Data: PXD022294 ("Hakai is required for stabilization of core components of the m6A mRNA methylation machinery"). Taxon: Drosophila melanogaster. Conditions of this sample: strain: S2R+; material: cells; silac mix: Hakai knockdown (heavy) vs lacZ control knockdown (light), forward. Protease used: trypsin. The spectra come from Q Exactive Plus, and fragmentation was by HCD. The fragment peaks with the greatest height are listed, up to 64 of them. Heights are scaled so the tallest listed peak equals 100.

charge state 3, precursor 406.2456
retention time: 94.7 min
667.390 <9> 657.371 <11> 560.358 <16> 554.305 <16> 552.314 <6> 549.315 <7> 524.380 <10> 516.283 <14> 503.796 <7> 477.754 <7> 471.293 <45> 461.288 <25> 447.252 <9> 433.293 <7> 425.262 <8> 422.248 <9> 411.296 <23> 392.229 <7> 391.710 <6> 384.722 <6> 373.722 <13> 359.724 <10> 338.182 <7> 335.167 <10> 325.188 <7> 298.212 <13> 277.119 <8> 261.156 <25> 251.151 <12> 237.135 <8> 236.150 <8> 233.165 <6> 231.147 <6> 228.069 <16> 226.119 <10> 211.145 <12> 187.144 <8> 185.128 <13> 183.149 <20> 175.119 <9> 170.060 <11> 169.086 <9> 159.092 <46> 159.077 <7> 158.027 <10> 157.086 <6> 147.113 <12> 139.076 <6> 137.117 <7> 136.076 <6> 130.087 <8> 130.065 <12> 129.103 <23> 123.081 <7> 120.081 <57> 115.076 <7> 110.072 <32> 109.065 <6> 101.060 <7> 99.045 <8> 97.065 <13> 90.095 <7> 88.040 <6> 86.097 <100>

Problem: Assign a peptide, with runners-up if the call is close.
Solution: PLLHVWPINK (prob. 99%)

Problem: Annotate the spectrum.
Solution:
immonium L/I 86.097
immonium H 110.072
y1-18 129.103
y1-17 130.087
y1 147.113
immonium W 159.092
a2 183.149
b2 211.145
b4^2 231.147
y4^2 236.150
internal HV 237.135
internal LH 251.151
y2 261.156
internal PIN 325.188
b6^2 373.722
b7^2 422.248
a4 433.293
y7^2 447.252
b4 461.288
y4 471.293
y8^2 503.796
b5 560.358
y5 657.371